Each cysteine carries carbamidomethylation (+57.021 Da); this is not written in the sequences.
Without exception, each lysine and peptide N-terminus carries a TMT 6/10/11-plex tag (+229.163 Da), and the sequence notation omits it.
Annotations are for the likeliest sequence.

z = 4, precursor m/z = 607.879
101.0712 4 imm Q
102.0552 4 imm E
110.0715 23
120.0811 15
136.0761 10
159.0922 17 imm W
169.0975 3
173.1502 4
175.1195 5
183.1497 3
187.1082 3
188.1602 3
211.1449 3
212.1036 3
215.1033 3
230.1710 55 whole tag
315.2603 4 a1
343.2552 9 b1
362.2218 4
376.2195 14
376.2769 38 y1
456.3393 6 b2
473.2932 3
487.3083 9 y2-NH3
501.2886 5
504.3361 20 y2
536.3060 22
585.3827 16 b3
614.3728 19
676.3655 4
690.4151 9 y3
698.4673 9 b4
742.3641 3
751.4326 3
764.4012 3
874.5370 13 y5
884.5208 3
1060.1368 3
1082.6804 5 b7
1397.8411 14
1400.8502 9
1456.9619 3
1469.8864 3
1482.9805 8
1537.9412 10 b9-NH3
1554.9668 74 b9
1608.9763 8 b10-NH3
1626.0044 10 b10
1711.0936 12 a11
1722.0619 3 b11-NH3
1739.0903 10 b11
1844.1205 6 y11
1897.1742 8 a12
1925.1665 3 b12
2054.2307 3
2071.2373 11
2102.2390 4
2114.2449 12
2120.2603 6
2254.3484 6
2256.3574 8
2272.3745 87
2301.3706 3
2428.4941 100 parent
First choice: LIELLRDKDALWQK (prob. 99%)
Elemental formula: C104[13C]12H193N24[15N]3O28
Calculated mass: 2427.4822 Da
Intensity explained: 58%
Bonds covered: 10 of 13
From protein: FYVE and coiled-coil domain-containing protein 1 (FYCO1, Q9BQS8)
Protein's organism: Homo sapiens
Precursor neutral mass: 2427.487 Da

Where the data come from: The analysed material came from Homo sapiens. Sample details: strain: iPSC line with NKX2-1 GFP and SFTPC tdTomato reporters; material: iPSC-derived alveolar epithelial type 2 cells; genotype: doxycycline-inducible KRAS G12D in AAVS1; extract: whole proteome; tmt mix: doxycycline vs vehicle. Protein cleavage by trypsin. Acquired on Q Exactive HF-X. The peak lists were processed by MaxQuant, which moves fragments of known charge to their 1+ m/z.